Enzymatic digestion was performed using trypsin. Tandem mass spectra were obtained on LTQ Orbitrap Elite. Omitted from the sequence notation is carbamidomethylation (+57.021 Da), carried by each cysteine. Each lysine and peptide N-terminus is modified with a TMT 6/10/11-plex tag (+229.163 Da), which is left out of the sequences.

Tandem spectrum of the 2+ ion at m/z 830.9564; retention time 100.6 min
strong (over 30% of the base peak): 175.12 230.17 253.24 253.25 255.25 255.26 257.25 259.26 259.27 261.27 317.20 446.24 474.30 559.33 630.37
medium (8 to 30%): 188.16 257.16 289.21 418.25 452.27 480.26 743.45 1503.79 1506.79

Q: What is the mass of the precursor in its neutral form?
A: (m/z − 1.00728) × 2 = 1659.898 Da.

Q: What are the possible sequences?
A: SEIALSQNDSIVR - secure, 99%

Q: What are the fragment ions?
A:
mz,ion
230.17,cleaved tag
630.37,b4
474.30,y4
317.20,b1
175.12,y1
446.24,b2
559.33,b3
743.45,b5
289.21,a1
418.25,a2
257.16,y2-17

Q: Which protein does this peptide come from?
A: Arp2/3 complex 41 kDa subunit (MGAL_10B001412, A0A8B6FA18), residues 22 to 34.

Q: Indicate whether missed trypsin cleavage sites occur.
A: No.

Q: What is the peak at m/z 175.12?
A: m/z 175.12 represents y1, namely the last residue (R), charge 1+.

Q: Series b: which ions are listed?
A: b1, b2, b3, b4 and b5.